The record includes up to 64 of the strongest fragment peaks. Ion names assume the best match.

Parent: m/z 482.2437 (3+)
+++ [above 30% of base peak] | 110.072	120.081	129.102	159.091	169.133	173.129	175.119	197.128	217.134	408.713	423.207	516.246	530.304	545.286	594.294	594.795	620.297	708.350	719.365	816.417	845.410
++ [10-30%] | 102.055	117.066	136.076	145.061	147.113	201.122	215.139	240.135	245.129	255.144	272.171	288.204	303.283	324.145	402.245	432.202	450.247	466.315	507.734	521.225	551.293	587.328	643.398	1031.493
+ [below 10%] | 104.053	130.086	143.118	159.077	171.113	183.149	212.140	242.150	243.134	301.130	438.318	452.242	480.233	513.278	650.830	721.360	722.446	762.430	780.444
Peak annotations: y5 = 708.350; b7-H2O = 719.365; immonium W = 159.091; immonium H = 110.072; y6^2 = 423.207; y6 = 845.410; y4 = 545.286; y1 = 175.119; y7^2 = 516.246; y9^2+i = 594.795; int. SI-CO = 173.129; y9^2 = 594.294; int. WH = 324.145; immonium Y = 136.076; a2 = 117.066; y3 = 432.202; y7-NH3^2 = 507.734; b2 = 145.061; y7 = 1031.493; int. SI = 201.122; y2-NH3 = 255.144; y2 = 272.171; b3-H2O = 240.135; int. IG = 171.113; int. GVWH = 480.233; int. IG-CO = 143.118; y10^2 = 650.830; int. HY = 301.130
Shortlist:
1. GSIGVWHYIC(cam)PR, near certain
Modified residues: carbamidomethylation on C10
Chemical formula: C66H97N19O16S
Theoretical neutral mass: 1443.7081 Da
Precursor mass error: +0.8 ppm
Intensity explained: 50%
Backbone bonds with an ion: 9 of 11
Source protein: Sodium-dependent neutral amino acid transporter SLC6A17 (SLC6A17, Q9H1V8)
Location: 127-138
Organism: Homo sapiens
Order taken from the database: G1-S2, G4-V5

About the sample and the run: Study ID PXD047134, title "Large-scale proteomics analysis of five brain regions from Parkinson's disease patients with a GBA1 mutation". Taxon: Homo sapiens. Conditions of this sample: material: brain tissue; clinical group: control. Enzyme: trypsin. Run on Q Exactive HF, fragmented with HCD.